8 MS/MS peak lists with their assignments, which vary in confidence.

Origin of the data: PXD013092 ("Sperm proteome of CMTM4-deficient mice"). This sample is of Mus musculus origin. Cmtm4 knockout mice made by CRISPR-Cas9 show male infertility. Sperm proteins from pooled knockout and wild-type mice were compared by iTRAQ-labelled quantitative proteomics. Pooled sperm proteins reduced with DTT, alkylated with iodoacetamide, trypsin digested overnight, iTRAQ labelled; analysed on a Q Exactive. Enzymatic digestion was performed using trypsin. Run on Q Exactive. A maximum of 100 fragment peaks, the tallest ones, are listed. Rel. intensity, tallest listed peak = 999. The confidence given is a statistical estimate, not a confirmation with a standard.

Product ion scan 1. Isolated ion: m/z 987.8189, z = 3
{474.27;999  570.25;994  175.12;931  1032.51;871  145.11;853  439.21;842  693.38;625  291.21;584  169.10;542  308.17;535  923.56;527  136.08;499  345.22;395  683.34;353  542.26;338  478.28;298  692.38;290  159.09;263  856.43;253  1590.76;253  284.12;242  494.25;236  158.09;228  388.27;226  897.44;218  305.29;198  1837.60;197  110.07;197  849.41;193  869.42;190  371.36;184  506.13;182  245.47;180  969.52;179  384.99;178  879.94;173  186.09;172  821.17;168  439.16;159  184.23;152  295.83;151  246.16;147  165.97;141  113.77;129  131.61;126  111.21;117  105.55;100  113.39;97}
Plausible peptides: unknown

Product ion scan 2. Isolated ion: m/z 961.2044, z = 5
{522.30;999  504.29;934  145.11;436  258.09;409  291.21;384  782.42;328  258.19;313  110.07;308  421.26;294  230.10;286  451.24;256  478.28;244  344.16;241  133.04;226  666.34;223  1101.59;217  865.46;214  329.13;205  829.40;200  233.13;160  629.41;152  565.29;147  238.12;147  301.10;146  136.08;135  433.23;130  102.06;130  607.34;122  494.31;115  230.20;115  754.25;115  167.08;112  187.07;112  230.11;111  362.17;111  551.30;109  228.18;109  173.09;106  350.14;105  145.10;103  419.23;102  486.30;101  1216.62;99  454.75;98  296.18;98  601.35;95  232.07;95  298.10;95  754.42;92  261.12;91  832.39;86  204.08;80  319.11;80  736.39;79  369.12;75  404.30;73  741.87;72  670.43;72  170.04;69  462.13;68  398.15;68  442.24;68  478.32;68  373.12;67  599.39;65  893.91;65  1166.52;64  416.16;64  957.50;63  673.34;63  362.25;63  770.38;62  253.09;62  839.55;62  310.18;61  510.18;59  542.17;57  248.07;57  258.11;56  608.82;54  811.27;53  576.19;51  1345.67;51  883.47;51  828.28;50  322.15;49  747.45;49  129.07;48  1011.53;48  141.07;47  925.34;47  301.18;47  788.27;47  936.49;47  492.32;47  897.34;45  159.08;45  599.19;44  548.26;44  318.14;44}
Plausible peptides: no reliable match

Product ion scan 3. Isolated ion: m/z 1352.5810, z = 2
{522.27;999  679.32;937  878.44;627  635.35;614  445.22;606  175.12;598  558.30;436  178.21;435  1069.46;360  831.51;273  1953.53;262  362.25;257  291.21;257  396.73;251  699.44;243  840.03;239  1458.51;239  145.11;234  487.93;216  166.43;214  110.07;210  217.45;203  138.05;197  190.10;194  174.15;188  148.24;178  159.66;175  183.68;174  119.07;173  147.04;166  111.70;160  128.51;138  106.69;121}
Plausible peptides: no confident match

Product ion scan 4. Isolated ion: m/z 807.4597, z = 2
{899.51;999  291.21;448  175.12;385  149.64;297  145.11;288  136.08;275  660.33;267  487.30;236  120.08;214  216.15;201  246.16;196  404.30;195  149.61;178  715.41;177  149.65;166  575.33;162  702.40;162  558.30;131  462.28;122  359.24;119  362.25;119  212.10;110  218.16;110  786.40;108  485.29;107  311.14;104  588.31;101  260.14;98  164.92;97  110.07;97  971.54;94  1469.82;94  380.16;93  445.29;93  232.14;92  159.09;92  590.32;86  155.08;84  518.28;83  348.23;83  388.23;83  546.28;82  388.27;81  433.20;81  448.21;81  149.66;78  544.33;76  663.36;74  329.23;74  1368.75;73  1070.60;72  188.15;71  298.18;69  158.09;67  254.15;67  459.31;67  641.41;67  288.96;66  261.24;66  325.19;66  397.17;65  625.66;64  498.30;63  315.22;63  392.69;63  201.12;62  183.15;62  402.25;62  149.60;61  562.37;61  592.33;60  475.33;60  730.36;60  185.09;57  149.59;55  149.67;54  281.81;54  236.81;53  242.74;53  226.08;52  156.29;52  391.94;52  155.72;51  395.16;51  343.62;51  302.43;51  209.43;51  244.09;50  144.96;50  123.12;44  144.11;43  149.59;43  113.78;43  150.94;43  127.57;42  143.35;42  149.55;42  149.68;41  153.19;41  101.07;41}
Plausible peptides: {"[iTRAQ4plex]-TLQLDPNIPGVFR": "moderate, 70%"}
Peak identities: [(101.07, "imm(Q)"), (120.08, "imm(F)"), (145.11, "tag ion"), (158.09, "y1-NH3"), (175.12, "y1"), (218.16, "a1"), (246.16, "b1"), (254.15, "internal PGV"), (325.19, "internal PNI"), (359.24, "b2"), (459.31, "a3"), (487.30, "b3"), (558.30, "y5-NH3"), (575.33, "y5"), (715.41, "b5"), (899.51, "y8"), (1368.75, "y12")]

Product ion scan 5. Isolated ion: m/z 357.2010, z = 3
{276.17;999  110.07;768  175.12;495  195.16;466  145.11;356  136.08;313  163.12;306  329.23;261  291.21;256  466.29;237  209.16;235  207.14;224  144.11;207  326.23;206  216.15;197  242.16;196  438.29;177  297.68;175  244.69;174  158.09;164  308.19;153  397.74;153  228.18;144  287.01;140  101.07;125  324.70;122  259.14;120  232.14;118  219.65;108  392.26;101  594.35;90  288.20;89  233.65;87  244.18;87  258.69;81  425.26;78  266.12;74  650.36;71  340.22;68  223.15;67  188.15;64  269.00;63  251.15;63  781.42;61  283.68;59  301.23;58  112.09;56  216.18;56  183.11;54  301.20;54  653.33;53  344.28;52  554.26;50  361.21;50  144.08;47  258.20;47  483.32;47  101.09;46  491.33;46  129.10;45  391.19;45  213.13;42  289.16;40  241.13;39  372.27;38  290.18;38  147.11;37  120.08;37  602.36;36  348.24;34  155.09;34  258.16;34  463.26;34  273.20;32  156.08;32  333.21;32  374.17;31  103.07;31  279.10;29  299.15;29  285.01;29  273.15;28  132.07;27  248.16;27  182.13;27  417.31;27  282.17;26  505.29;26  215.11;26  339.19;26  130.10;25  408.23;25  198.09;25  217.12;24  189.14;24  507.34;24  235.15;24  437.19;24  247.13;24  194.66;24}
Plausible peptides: unidentified

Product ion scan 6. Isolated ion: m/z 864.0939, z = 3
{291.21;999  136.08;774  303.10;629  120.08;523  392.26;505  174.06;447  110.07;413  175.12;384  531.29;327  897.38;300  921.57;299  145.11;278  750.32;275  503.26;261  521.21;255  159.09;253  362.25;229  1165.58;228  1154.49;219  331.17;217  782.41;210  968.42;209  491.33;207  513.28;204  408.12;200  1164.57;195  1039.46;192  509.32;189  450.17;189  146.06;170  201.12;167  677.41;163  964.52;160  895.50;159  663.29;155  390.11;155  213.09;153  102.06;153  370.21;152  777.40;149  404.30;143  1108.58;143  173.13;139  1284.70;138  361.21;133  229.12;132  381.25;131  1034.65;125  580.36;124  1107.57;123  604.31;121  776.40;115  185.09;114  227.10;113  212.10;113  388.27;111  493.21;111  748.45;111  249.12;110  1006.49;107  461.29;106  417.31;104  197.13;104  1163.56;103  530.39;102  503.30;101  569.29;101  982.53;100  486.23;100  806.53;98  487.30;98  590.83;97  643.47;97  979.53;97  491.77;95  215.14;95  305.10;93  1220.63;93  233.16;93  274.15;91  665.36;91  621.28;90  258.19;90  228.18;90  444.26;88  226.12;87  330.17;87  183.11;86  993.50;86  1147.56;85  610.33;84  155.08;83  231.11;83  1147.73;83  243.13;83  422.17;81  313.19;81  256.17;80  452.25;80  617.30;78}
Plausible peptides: unassigned

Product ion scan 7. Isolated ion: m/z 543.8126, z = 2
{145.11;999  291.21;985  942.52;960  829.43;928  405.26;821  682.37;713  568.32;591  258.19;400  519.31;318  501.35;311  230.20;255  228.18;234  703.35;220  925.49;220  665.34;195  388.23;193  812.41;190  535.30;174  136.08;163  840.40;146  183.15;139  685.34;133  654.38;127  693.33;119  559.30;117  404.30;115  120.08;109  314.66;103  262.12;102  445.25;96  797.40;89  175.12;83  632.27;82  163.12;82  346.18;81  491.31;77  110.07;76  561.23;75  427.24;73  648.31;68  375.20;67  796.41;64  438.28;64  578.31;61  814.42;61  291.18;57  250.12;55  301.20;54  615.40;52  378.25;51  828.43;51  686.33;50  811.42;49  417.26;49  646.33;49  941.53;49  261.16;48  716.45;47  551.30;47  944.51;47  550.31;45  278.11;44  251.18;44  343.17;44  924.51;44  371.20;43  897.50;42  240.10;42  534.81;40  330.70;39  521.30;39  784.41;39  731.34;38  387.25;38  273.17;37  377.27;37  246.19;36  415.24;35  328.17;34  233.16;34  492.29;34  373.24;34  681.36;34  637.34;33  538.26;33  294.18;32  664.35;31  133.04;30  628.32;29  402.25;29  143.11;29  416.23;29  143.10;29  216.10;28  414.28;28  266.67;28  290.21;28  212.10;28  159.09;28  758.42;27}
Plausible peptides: unknown

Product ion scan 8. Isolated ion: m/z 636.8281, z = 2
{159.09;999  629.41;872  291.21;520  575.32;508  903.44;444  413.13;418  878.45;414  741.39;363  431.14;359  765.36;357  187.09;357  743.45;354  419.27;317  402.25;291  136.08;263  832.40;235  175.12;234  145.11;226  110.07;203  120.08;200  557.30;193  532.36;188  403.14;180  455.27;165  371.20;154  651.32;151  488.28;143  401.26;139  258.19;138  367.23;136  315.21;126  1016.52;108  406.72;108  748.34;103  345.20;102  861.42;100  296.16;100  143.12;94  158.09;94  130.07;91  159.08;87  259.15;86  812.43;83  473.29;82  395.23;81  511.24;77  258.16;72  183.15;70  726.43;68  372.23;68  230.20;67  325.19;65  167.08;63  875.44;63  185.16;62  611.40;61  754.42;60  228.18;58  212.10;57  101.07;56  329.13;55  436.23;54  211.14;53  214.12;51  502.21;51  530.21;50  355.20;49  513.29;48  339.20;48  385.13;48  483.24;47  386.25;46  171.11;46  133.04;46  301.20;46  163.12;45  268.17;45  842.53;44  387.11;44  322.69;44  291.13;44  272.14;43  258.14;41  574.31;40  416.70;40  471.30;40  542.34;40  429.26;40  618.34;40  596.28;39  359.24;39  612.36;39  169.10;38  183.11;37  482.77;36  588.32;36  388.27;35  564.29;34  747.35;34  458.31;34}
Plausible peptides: not identified